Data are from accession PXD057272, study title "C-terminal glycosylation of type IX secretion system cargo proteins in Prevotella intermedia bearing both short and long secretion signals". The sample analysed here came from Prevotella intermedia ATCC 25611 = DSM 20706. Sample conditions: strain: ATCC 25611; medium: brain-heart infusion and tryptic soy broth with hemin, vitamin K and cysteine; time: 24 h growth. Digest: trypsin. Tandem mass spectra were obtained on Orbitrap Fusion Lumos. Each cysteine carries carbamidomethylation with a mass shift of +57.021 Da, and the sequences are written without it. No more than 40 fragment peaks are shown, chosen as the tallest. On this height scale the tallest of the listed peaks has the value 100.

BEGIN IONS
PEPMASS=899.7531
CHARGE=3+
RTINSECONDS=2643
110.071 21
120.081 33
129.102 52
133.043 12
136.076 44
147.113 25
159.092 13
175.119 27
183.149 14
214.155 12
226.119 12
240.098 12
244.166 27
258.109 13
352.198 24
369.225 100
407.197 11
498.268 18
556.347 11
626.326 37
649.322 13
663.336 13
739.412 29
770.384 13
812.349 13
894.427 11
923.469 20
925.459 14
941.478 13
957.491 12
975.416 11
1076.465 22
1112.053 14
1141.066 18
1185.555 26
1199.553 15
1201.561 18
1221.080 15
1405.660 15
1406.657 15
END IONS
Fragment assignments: 147.113 is y1 +K, 244.166 is y2 +P, 407.197 is y3 +M(diox), 812.349 is y6 +EEF, 975.416 is y7 +Y, 1076.465 is y8 +T, 1112.053 is y19^2, 258.109 is b2 +EQ, 129.102 is y1-H2O, 240.098 is b2-H2O, 894.427 is b8-H2O, 1405.660 is b13-H2O, 226.119 is internal GPA, 120.081 is Imm-F, 133.043 is Imm-C(cam), 136.076 is Imm-Y, 1406.657 is b13-H2O+i
Best hit: EQCGPALRPIEGDVVTYEEFM(diox)PK, probability 40%; or another sequence or form, probability 60%